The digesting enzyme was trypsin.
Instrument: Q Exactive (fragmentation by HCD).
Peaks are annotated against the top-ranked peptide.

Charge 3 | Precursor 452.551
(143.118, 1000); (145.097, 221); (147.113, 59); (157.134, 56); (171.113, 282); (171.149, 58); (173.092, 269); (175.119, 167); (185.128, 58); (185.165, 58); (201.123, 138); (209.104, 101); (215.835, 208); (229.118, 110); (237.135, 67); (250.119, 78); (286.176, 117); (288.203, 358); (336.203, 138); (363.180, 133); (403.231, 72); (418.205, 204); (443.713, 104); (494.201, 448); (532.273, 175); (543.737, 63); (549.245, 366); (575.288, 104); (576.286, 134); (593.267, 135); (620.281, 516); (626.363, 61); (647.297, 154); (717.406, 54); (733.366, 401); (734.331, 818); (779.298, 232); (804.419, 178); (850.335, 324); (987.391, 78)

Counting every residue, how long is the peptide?
13 residues.

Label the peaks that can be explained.
175.119 [y1 +R], 363.180 [y3 +MG], 779.298 [y7], 850.335 [y8 +A], 987.391 [y9 +H], 494.201 [y9++], 543.737 [y10++ +V], 593.267 [y11++ +V], 171.113 [b2 +AV], 143.118 [a2], 336.203 [int VVH]

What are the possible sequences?
1. AVVVHAGEDDMGR, very strong

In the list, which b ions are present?
b2.

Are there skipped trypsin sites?
No site was missed.

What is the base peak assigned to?
m/z 143.118 represents a2, namely the first 2 residues (AV), charge 1+, minus CO.